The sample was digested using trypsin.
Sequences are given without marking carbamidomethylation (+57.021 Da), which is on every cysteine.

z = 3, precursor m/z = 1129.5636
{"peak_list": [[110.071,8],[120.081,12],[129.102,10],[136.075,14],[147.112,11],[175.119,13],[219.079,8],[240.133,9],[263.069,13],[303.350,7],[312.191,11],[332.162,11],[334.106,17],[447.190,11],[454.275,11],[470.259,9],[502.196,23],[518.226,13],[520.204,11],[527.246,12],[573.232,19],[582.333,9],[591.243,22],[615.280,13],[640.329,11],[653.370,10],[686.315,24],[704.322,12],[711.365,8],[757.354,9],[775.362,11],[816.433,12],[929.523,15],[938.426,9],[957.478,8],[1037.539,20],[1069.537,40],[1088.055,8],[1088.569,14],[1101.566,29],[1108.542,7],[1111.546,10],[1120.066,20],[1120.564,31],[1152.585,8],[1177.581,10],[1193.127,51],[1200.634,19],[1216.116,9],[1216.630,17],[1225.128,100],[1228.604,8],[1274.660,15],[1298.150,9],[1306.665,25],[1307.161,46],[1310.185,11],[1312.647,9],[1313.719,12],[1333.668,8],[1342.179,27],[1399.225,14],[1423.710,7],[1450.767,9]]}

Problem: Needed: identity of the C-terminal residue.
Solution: K = lysine.

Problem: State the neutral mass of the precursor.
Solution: It is 3385.669 Da, since (m/z − 1.00728) × 3 gives that value.

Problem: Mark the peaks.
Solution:
- 147.11: y1
- 454.28: y4
- 582.33: y5
- 653.37: y6
- 816.43: y7
- 929.52: y8
- 1101.57: y10
- 1200.63: y11
- 1313.72: y12
- 1450.77: y13
- 1069.54: y19²⁺
- 1120.07: y20²⁺
- 1225.13: y22²⁺
- 1306.67: y23²⁺
- 1342.18: y24²⁺
- 520.20: b5
- 591.24: b6
- 704.32: b7
- 775.36: b8
- 938.43: b9
- 129.10: y1-H2O
- 1037.54: y19-CH4SO²⁺
- 1088.06: y20-CH4SO²⁺
- 1111.55: y20-NH3²⁺
- 1193.13: y22-CH4SO²⁺
- 1216.12: y22-H2O²⁺
- 1274.66: y23-CH4SO²⁺
- 1298.15: y23-NH3²⁺
- 1310.19: y24-CH4SO²⁺
- 1333.67: y24-NH3²⁺
- 240.13: b3-H2O
- 502.20: b5-H2O
- 527.25: b6-CH4SO
- 573.23: b6-H2O
- 640.33: b7-CH4SO
- 686.32: b7-H2O
- 711.37: b8-CH4SO
- 757.35: b8-H2O
- 219.08: internal M(ox)A
- 263.07: internal DM(ox)
- 312.19: internal PIT
- 332.16: internal M(ox)AI
- 334.11: internal DM(ox)A
- 447.19: internal DM(ox)AI
- 110.07: immonium H
- 136.08: immonium Y
- 1120.56: y20²⁺ isotope
- 1307.16: y23²⁺ isotope

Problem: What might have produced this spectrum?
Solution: ASVDM(ox)AIAYPITPQSEVM(ox)HLVGDIYAQGHIK (confident, 99%)

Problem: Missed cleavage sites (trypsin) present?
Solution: Zero missed sites.

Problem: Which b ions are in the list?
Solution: b5, b6, b7, b8 and b9.

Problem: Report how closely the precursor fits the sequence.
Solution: Expected m/z 1129.5635; deviation +0.1 ppm.